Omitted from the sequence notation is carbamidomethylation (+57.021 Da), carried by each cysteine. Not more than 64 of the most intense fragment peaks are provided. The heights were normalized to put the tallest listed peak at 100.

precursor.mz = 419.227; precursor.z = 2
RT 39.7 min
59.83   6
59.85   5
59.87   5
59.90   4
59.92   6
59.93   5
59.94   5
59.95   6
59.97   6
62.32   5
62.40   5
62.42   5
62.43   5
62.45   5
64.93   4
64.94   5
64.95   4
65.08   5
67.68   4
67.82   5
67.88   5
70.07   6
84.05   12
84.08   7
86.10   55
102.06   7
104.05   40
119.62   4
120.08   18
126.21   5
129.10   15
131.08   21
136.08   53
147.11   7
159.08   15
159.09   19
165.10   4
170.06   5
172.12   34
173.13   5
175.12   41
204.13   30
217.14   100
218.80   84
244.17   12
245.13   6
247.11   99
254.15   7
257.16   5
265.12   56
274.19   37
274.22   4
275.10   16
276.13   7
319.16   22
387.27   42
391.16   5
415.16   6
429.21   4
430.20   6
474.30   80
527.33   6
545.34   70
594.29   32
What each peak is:
y1 +R	175.12
y2 +V	274.19
y3 +L	387.27
y4 +S	474.30
y5 +A	545.34
y2-NH3	257.16
y5-H2O	527.33
b2-H2O	275.10
a1	102.06
a2	265.12
immonium E-H2O	84.05
immonium L/I	86.10
immonium Y	136.08
Proposed sequence: EYASLVR (98%)
Mods: none
Share of listed intensity explained: 40%
Bonds covered: 5 of 6
Order not fixed by the main ion series: E1-Y2

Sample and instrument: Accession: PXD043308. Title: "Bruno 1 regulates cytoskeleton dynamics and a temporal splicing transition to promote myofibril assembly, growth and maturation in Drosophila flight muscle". The specimen is from Drosophila melanogaster. Conditions of this sample: material: flight muscle. Digested with trypsin. The mass spectrometer used was Q Exactive HF, with HCD as the fragmentation method.